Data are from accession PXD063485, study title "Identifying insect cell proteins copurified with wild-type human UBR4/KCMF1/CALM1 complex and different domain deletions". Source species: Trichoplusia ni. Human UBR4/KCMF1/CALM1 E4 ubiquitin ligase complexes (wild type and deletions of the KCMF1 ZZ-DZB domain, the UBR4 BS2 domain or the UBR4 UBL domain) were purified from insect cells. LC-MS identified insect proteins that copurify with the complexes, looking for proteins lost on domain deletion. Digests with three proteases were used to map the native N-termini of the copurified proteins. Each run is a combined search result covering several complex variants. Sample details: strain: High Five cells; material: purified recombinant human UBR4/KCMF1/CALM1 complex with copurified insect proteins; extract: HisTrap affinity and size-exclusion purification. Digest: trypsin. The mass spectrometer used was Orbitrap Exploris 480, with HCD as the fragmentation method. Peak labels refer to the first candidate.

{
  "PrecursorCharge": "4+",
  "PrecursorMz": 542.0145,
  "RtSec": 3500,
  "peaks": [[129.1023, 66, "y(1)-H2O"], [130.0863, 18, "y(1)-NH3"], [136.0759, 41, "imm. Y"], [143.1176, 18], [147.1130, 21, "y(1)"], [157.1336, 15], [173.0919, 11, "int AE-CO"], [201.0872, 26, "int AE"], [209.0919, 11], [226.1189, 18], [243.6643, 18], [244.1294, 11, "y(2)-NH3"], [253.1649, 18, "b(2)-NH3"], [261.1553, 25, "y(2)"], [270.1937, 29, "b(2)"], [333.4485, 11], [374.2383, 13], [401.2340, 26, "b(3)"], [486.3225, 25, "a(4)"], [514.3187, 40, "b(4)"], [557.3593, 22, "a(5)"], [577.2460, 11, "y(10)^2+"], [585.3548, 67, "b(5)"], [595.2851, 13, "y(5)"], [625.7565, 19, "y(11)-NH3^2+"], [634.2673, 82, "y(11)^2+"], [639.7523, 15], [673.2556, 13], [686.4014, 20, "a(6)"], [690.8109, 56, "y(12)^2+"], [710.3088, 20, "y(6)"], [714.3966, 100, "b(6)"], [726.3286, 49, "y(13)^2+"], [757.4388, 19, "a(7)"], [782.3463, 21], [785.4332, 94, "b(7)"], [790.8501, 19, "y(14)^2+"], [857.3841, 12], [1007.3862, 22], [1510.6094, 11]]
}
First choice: LRMIAEALNDRGDDGYNNK
Confidence: 0.99
Modifications: none
Monoisotopic mass: 2164.0331 Da
Cleavages seen: 12 of 18
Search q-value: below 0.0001
Precursor neutral mass: 2164.029 Da
Residues whose order the peaks leave open: L1-R2, D10-D13, G15-N17